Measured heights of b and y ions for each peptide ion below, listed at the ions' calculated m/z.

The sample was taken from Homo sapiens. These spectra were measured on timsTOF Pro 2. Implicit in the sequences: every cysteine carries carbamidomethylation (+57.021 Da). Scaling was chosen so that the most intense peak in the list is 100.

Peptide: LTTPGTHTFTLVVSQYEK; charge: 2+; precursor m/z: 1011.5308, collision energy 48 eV
[567.277,39] y_4
[571.309,100] b_6
[654.309,85] y_5
[753.378,33] y_6
[956.484,94] b_9
[1066.578,39] y_9
[1269.684,35] b_12
[1368.752,61] b_13
[1583.843,13] b_15

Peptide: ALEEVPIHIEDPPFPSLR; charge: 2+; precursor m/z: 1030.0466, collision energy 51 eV
[443.214,100] b_4
[472.288,39] y_4
[542.282,37] b_5
[813.462,73] y_7
[889.478,20] b_8
[1057.531,42] y_9
[1170.615,23] y_10
[1246.631,22] b_11
[1517.811,12] y_13

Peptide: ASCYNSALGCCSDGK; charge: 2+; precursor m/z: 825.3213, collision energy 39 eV
[319.107,29] b_3
[406.193,49] y_4
[482.170,34] b_4
[566.224,27] y_5
[596.213,3] b_5
[683.245,25] b_6
[754.282,21] b_7
[783.276,100] y_7
[867.367,15] b_8
[896.360,40] y_8
[967.397,18] y_9
[1054.429,52] y_10
[1168.472,37] y_11
[1331.536,26] y_12
[1491.566,18] y_13

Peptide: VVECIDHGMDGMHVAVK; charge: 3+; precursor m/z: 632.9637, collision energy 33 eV
[317.218,71] y_3
[328.187,69] b_3
[342.697,65] y_6^2
[416.287,68] y_4
[591.281,66] y_11^2
[648.795,82] y_12^2
[716.328,29] b_6
[741.302,100] b_13^2
[741.408,53] y_7
[785.352,37] y_14^2
[826.355,76] b_15^2
[849.873,72] y_15^2
[899.408,61] y_16^2

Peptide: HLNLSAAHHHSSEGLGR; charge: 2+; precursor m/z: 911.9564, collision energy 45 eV
[636.346,100] b_6
[842.411,57] y_8
[844.442,85] b_8
[979.470,88] y_9
[1118.560,28] b_10
[1421.667,10] b_13

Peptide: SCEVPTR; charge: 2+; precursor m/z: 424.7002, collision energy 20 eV
[248.070,14] b_2
[276.167,14] y_2
[373.219,59] y_3
[377.113,15] b_3
[472.288,41] y_4
[476.181,13] b_4
[601.330,100] y_5
[761.361,7] y_6

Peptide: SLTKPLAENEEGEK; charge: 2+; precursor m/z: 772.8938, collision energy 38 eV
[430.266,85] b_4
[591.262,47] y_5
[640.403,61] b_6
[705.305,99] y_6
[834.348,76] y_7
[840.483,43] b_8
[905.385,47] y_8
[1083.568,53] b_10
[1115.521,86] y_10
[1212.611,100] b_11
[1243.616,70] y_11